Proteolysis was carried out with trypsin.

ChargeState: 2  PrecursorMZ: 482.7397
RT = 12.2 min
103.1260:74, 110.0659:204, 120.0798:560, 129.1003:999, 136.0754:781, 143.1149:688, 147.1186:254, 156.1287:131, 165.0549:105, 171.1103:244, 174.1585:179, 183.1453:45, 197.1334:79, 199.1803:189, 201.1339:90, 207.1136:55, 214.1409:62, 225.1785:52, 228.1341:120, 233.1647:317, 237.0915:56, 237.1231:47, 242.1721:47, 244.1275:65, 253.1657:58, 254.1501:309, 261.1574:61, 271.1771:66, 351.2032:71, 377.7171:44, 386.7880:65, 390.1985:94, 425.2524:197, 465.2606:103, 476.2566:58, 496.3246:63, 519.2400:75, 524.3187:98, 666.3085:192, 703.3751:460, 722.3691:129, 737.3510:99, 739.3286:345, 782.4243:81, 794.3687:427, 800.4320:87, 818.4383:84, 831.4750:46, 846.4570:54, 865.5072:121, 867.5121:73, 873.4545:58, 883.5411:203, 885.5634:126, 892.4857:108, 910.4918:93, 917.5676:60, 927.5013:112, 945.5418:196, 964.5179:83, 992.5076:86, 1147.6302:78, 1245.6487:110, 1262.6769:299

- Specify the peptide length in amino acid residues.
  Residue count: 9.

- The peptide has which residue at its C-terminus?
  Lysine, written K.

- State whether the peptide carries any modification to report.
  Modifications to report: none.

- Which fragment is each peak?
  120.08 is immonium F, 794.37 is y7, 171.11 is b2, 666.31 is y5, 228.13 is b3, 737.35 is y6, 390.20 is y3, 519.24 is y4

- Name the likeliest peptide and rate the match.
  GLGAFENEK
ID confidence: near certain, 98%

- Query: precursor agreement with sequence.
  The deviation from the calculated m/z of 482.7404 is -1.4 ppm.